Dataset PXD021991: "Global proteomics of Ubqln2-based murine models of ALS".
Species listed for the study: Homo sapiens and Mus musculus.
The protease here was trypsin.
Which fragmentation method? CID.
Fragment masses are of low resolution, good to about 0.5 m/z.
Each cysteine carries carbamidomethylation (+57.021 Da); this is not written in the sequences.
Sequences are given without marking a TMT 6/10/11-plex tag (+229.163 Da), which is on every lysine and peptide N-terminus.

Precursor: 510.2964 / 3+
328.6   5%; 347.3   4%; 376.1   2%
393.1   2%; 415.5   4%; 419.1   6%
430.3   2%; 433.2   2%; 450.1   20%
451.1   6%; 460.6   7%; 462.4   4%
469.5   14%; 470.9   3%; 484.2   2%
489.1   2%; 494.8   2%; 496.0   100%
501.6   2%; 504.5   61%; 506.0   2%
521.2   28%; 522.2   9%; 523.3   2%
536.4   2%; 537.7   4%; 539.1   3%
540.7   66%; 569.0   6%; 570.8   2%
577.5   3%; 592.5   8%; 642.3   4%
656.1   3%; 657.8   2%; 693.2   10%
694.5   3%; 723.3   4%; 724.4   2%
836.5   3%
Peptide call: PVSPLLTAAGM(+15.99)AR
Confidence in the match: 0.99
Modifications: oxidation on M11
Molecular formula: C64[13C]4H118N17[15N]O19S
Mass error: +1.8 ppm
Measured neutral mass: 1527.867 Da
Stretches of unproven order: P1-L5, A12-R13
Peak assignments:
| m/z | ion |
|---|---|
| 347.3 | y7 2+ |
| 376.1 | y3-NH3 |
| 393.1 | y3 |
| 450.1 | y4 |
| 451.1 | y4 isotope |
| 469.5 | b7 2+ |
| 496.0 | b8-H2O 2+ |
| 521.2 | y5 |
| 522.2 | y5 isotope |
| 540.7 | b9 2+ |
| 642.3 | b11 2+ |
| 693.2 | y7 |
| 723.3 | b5 |
| 724.4 | b5 isotope |
| 836.5 | b6 |